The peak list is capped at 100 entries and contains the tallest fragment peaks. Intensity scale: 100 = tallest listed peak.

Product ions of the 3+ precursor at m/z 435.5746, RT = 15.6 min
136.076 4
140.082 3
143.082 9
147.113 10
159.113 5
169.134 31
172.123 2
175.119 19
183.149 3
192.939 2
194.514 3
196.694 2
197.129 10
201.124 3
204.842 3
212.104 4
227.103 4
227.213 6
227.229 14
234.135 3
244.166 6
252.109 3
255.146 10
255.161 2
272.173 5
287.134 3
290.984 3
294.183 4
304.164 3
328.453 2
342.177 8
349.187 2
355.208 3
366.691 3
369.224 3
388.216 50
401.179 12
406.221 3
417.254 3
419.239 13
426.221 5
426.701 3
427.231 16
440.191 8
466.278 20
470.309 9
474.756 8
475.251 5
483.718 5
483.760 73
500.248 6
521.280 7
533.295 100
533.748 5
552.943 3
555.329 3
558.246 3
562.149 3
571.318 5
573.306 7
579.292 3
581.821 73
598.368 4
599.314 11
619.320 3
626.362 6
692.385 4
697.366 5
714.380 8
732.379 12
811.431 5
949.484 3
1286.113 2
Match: AAPVEQSRPPPR
Assignment confidence: high
Modified residues: none; Chemical formula: C56H93N19O17; Calculated mass: 1303.6997 Da; Matched intensity: 63%; Bonds covered: 9 of 11; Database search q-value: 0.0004; Protein's organism: Danio rerio; Residues the ladder does not order: S7-R8
Matched peaks: 143.082 = b2, 169.134 = internal PV-CO, 175.119 = y1, 197.129 = internal PV, 255.146 = y2-NH3, 272.173 = y2, 355.208 = y6++, 369.224 = y3, 388.216 = y10+++, 419.239 = y7++, 466.278 = y4, 474.756 = y8-H2O++, 475.251 = y8-NH3++, 483.760 = y8++, 533.295 = y9++, 573.306 = y10-NH3++, 581.821 = y10++, 692.385 = y6-NH3, 697.366 = internal PVEQSR, 949.484 = y8-NH3

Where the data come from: Species of origin: Danio rerio. Digestion of the proteins employed trypsin. Precursors were fragmented using HCD.